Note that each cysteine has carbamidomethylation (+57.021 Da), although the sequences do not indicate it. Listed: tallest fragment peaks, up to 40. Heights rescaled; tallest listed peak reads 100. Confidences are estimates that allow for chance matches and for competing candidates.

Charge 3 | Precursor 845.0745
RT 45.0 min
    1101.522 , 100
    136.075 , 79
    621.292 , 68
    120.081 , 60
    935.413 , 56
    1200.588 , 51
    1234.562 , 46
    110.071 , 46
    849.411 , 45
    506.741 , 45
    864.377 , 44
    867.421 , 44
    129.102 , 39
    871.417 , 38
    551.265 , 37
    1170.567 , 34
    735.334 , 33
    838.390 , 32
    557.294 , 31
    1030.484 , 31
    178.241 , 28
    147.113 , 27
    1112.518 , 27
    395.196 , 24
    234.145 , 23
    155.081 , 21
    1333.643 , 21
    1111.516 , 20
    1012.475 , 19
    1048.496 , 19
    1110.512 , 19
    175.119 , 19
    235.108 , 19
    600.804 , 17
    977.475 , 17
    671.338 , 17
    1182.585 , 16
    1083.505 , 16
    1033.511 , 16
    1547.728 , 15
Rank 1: EHIDLTGTYAVVGEIAENPETM(+15.99)K
Match probability: 99%
PTMs: oxidation on M22; Chemical formula: C109H173N27O40S; Theoretical neutral mass: 2532.2054 Da; Cleavages seen: 12 of 22; Observed mass: 2532.202 Da
Peak identities:
147.11 → y1
395.20 → y3
621.29 → y5
735.33 → y6
864.38 → y7
935.41 → y8
1048.50 → y9
1234.56 → y11
1333.64 → y12
867.42 → b8
1030.48 → b9
1101.52 → b10
551.27 → b10^2+
1200.59 → b11
600.80 → b11^2+
129.10 → y1-18
557.29 → y5-64
671.34 → y6-64
871.42 → y8-64
1170.57 → y11-64
849.41 → b8-18
1012.48 → b9-18
506.74 → b9-18^2+
1083.51 → b10-18
1182.59 → b11-18
235.11 → int. YA
110.07 → imm(H)
136.08 → imm(Y)

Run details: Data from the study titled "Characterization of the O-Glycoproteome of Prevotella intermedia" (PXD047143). Sample source (organism): Prevotella intermedia ATCC 25611 = DSM 20706. Conditions of this sample: strain: ATCC 25611. Digested with trypsin. How were the spectra acquired? On Orbitrap Fusion Lumos, using HCD.